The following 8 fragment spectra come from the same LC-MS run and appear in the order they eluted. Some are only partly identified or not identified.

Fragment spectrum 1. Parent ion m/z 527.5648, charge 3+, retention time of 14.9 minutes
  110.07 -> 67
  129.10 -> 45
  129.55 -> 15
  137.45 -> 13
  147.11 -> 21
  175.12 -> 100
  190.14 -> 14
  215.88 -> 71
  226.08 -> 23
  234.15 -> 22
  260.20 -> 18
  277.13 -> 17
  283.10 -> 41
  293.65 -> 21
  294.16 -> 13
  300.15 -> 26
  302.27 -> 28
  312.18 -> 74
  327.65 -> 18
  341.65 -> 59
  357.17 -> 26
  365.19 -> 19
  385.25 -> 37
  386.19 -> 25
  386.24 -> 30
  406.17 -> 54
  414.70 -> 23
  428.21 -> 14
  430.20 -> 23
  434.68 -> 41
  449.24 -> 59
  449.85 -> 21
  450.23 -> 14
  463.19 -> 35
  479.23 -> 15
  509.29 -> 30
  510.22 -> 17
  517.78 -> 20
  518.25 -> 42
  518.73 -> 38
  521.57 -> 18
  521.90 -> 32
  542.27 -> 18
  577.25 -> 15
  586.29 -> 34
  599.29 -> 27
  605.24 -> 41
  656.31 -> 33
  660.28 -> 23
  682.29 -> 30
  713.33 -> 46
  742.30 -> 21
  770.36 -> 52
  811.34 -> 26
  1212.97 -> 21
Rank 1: HRDGSEEGGGGGGGHSK
Posterior probability: 99%
Alternatives: none close
From protein: Splicing factor, arginine/serine-rich 2 (SC-35), isoform CRA_a (Esi_0164_0021, D7FM62) | Position in protein: 220-236 | Precursor neutral mass: 1579.673 Da
Annotated peaks:
y1	147.11
y2	234.15
y6	542.27
y7	599.29
y7^2	300.15
y8	656.31
y9	713.33
y9^2	357.17
y10	770.36
b2	294.16
b6	682.29
b6^2	341.65
b7	811.34
b7^2	406.17
b8^2	434.68
b9^2	463.19
y1-H2O	129.10
parent-H2O^3	521.57
parent-NH3^3	521.90
imm(H)	110.07

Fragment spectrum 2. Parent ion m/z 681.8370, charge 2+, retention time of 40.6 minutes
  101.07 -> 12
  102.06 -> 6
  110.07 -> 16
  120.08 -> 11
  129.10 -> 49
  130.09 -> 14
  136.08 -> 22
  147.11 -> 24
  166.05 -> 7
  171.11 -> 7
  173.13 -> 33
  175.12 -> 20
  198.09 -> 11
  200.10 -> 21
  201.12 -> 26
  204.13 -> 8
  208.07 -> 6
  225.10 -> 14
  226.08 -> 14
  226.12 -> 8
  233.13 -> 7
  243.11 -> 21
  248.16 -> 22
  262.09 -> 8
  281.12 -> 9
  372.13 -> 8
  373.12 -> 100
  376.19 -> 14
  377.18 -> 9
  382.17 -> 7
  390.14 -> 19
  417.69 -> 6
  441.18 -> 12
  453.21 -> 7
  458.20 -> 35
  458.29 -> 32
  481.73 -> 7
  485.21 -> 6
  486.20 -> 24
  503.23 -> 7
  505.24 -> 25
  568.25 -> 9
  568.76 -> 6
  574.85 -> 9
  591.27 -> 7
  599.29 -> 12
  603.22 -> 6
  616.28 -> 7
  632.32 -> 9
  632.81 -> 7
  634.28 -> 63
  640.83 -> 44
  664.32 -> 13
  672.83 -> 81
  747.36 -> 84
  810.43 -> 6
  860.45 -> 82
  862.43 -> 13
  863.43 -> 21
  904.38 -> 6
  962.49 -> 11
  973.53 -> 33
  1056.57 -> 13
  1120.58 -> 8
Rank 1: QNM(ox)ILIEENSR
Posterior probability: 99%
Alternatives: none close
From protein: Uncharacterized protein (Esi_0123_0068, D7FIT2) | Position in protein: 136-146 | Precursor neutral mass: 1361.659 Da
Annotated peaks:
y1	175.12
y3	376.19
y4	505.24
y5	634.28
y6	747.36
y7	860.45
y8	973.53
b2	243.11
b3	390.14
b4	503.23
y9-CH4SO	1056.57
b2-H2O	225.10
b2-NH3	226.08
b3-H2O	372.13
b3-NH3	373.12
b4-H2O	485.21
b4-NH3	486.20
b5-NH3	599.29
a1	101.07
parent-H2O^2	672.83
internal NM(ox)	262.09
imm(E)	102.06

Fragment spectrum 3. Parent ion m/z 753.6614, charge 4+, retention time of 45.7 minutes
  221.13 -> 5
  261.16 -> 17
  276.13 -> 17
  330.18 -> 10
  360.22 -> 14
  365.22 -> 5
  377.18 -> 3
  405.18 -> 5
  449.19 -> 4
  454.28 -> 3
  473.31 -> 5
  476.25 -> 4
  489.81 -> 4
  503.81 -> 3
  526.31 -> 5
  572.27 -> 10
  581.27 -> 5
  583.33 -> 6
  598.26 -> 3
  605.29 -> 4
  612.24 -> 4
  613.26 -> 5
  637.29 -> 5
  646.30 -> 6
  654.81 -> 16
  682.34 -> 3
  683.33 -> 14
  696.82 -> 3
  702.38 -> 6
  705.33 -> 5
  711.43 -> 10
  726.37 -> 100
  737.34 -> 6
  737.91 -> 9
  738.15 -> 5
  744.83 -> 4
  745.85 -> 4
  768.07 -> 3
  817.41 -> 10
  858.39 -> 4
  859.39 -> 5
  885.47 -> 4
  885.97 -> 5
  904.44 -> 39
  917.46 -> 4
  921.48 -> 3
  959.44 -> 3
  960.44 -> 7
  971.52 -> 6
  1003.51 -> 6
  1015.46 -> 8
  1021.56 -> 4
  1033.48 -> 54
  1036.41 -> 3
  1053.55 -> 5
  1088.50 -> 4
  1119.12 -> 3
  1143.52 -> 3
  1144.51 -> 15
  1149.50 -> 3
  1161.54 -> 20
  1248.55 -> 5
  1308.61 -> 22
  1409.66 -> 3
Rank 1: RANIAGKPVVTATQM(ox)LESM(ox)IKNPRPTR
Posterior probability: 60%
Alternatives: something else 40%
Precursor neutral mass: 3010.616 Da
Annotated peaks:
y15^2	917.46
y17^2	1003.51
b5	526.31
b6	583.33
b7	711.43
b9^2	454.28
b10^2	503.81
y15-CH4SO^2	885.47
y17-CH4SO^2	971.52
y15-CH4SO^2 M+1	885.97

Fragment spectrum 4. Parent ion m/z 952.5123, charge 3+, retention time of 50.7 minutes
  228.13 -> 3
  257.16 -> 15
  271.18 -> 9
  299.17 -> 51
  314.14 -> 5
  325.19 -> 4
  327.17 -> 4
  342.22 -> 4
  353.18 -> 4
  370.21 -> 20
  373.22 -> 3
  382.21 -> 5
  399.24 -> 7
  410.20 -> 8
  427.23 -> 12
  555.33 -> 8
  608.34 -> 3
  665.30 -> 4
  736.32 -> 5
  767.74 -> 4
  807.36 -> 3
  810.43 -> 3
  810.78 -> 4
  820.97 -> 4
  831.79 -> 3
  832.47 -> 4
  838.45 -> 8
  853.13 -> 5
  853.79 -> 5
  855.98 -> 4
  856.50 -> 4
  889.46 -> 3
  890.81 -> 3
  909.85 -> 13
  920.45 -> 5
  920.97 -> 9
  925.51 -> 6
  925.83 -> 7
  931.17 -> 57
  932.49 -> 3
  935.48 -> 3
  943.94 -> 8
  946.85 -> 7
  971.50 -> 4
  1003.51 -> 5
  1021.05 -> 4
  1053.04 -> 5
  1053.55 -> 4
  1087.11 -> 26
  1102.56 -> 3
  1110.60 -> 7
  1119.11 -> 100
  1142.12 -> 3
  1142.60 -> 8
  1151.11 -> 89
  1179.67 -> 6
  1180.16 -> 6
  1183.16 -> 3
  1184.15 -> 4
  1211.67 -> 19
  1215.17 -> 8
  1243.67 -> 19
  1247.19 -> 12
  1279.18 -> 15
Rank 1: ANIAGKPVVTATQM(ox)LESM(ox)IKNPRPTR
Posterior probability: 90%
Alternatives: none close
From protein: Pyruvate kinase (Esi_0349_0012, D7FYR2) | Position in protein: 290-315 | Precursor neutral mass: 2854.515 Da
Annotated peaks:
y3	373.22
y10^2	608.34
y17^2	1003.51
y18^2	1053.04
y19^2	1102.56
y20^2	1151.11
y22^2	1243.67
y23^2	1279.18
y23^3	853.13
b3	299.17
b4	370.21
b5	427.23
b6	555.33
y18-CH4SO^2	1021.05
y20-CH4SO^2	1119.11
y20-H2O^2	1142.12
y20-NH3^2	1142.60
y22-CH4SO^2	1211.67
y23-CH4SO^2	1247.19
b4-NH3	353.18
b5-NH3	410.20
a3	271.18
a4	342.22
a5	399.24
parent-NH3^3	946.85
internal NI	228.13
internal AGK	257.16

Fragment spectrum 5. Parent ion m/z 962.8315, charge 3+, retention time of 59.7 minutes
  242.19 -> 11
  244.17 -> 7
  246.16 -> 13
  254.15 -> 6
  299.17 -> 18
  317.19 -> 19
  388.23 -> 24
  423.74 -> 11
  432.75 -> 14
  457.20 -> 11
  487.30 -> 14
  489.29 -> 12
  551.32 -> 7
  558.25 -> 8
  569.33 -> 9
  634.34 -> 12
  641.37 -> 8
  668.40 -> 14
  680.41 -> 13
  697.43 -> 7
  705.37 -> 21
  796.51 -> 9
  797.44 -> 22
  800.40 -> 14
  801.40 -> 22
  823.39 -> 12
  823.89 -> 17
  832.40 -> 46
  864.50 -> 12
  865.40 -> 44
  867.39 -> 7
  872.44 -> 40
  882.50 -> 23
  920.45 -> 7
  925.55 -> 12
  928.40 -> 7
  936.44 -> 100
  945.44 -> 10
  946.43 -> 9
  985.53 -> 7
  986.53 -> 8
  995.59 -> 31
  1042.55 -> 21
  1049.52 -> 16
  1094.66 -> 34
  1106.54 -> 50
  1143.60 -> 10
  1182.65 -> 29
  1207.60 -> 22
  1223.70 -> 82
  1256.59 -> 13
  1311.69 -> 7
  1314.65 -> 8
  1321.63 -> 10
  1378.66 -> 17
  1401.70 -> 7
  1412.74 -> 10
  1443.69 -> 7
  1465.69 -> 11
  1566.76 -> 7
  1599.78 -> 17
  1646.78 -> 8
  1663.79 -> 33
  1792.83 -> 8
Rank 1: GQIKPGVTTLVEPTSGNTGIAC(cam)AM(ox)VAAAR
Posterior probability: 99%
Alternatives: none close
From protein: Cysteine synthase (CYS, D7G5F6) | Position in protein: 83-111 | Precursor neutral mass: 2885.473 Da
Annotated peaks:
y2	246.16
y3	317.19
y4	388.23
y5	487.30
y6	634.34
y7	705.37
y8	865.40
y9	936.44
y10	1049.52
y11	1106.54
y12	1207.60
y13	1321.63
y14	1378.66
y15	1465.69
y17	1663.79
y17^2	832.40
y18	1792.83
b3	299.17
b7	680.41
b9	882.50
b10	995.59
b11	1094.66
b12	1223.70
y7-CH4SO	641.37
y8-CH4SO	801.40
y9-CH4SO	872.44
y10-CH4SO	985.53
y11-CH4SO	1042.55
y12-CH4SO	1143.60
y14-CH4SO	1314.65
y15-CH4SO	1401.70
y17-CH4SO	1599.78
y17-NH3	1646.78
y17-CH4SO^2	800.40
y17-H2O^2	823.39
y17-NH3^2	823.89
b5-NH3^2	254.15
b9-H2O	864.50
b9-H2O^2	432.75
b10-H2O^2	489.29
internal IK	242.19
internal PTSGNT	558.25
internal PGVTTL	569.33
y10-CH4SO M+1	986.53

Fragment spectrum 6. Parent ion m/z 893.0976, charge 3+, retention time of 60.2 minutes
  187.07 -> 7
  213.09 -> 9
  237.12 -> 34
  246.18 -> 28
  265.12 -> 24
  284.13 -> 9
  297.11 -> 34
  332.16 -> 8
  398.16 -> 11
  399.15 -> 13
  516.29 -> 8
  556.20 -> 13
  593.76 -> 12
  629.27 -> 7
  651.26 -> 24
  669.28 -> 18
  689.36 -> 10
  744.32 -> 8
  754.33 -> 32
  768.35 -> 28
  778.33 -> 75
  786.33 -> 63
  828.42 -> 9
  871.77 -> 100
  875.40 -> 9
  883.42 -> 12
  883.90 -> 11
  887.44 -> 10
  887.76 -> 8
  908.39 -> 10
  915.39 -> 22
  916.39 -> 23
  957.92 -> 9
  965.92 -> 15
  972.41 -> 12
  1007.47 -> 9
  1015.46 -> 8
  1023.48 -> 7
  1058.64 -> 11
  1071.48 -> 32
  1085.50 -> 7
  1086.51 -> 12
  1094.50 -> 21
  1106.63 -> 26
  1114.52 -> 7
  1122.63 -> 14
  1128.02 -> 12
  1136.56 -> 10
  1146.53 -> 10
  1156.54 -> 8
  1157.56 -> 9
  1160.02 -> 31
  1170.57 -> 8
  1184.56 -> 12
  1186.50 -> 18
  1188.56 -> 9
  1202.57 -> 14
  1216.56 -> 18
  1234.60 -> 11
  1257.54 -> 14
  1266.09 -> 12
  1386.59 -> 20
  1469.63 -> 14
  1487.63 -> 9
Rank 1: GYFEDRRPSSNM(ox)DPYVVTGMIVK
Posterior probability: 90%
Alternatives: none close
Precursor neutral mass: 2676.271 Da
Annotated peaks:
y2	246.18
y10	1106.63
b13^2	786.33
b15^2	916.39
b16^2	965.92
b17^2	1015.46
b19^2	1094.50
b20^2	1160.02
b21^2	1216.56
b22^2	1266.09
b19-H2O^2	1085.50
parent-CH4SO^3	871.77

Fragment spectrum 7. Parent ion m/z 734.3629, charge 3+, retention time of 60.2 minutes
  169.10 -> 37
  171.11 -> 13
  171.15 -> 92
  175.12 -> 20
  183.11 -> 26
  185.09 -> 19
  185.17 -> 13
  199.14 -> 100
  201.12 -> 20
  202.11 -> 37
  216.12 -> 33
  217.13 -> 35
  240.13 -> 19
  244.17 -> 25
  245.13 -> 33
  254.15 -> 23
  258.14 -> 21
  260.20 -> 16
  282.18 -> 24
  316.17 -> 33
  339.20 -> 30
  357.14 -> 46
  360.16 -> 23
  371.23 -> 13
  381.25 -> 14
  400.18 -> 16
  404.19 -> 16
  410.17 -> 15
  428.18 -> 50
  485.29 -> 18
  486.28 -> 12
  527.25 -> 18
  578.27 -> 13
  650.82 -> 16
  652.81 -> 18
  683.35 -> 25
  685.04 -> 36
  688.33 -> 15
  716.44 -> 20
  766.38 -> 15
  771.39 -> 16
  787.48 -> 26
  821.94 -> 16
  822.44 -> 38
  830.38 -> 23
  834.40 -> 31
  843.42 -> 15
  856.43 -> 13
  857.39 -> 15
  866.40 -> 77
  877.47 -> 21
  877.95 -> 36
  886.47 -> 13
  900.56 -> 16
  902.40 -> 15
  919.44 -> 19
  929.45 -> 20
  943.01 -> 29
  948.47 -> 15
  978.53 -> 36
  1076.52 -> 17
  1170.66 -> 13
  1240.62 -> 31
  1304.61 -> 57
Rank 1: VVISAPSGDAPMFVM(ox)GVNHEK
Posterior probability: 90%
Alternatives: none close
From protein: glyceraldehyde-3-phosphate dehydrogenase (phosphorylating) (TPI/GAP, D7FP79) | Position in protein: 370-390 | Precursor neutral mass: 2200.067 Da
Annotated peaks:
y4	527.25
y6	683.35
y7	830.38
y8	929.45
y9	1076.52
y11	1304.61
y11^2	652.81
y12^2	688.33
y16^2	866.40
b2	199.14
y2-H2O	258.14
y7-CH4SO	766.38
y11-CH4SO	1240.62
y16-CH4SO^2	834.40
y16-H2O^2	857.39
b4-H2O	381.25
a2	171.15
internal PSGD	357.14
internal VISA	371.23
internal PSGDA	428.18

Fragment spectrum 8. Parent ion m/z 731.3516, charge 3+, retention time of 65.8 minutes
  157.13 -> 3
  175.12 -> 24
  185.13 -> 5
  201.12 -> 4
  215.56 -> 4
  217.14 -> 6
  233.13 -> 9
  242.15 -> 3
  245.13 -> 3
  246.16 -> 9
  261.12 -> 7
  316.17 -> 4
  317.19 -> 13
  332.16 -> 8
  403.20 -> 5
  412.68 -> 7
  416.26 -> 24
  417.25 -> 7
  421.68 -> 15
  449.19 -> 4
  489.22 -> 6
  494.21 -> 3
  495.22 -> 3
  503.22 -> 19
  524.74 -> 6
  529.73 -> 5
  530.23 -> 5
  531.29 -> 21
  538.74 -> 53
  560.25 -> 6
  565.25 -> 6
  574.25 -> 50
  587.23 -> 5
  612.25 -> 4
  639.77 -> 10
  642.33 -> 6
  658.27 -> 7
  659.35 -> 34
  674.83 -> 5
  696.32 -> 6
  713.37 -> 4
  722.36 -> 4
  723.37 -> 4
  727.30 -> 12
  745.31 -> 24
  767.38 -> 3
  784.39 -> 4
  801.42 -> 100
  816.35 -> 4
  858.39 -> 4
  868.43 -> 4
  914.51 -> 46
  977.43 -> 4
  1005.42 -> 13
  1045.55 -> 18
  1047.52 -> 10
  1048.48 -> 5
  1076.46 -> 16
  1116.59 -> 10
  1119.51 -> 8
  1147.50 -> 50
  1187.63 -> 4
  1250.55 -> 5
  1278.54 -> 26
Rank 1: ADRDEASPYAAMLAAQDVAAR
Posterior probability: 99%
Alternatives: none close
From protein: 40S ribosomal protein S14 (Esi_0035_0030, D7FYS4) | Position in protein: 64-84 | Precursor neutral mass: 2191.033 Da
Annotated peaks:
y1	175.12
y2	246.16
y3	317.19
y4	416.26
y5	531.29
y6	659.35
y8	801.42
y9	914.51
y10	1045.55
y11	1116.59
b6	658.27
b7	745.31
b8^2	421.68
b9	1005.42
b9^2	503.22
b10	1076.46
b10^2	538.74
b11	1147.50
b11^2	574.25
b12	1278.54
b12^2	639.77
b13^2	696.32
y6-NH3	642.33
y8-NH3	784.39
b7-H2O	727.30
b8-H2O^2	412.68
b9-H2O^2	494.21
b10-H2O^2	529.73
b11-H2O^2	565.25
a9	977.43
a11	1119.51
a12	1250.55
internal LA-CO	157.13
internal LA	185.13
internal ML-CO	217.14
internal PY-CO	233.13
internal VAA	242.15
internal ML	245.13
internal PY	261.12
internal AML	316.17
internal PYA	332.16
internal PYAA	403.20
b10-H2O^2 M+1	530.23

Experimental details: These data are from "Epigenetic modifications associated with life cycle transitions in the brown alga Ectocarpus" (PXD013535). The sample comes from Ectocarpus siliculosus. Recorded for this sample: strain: Ec32; material: histones from isolated nuclei; extract: acid-extracted histones, SDS-PAGE gel band, protease digest. Protease: trypsin. The spectra come from Q Exactive HF-X, and fragmentation was by HCD.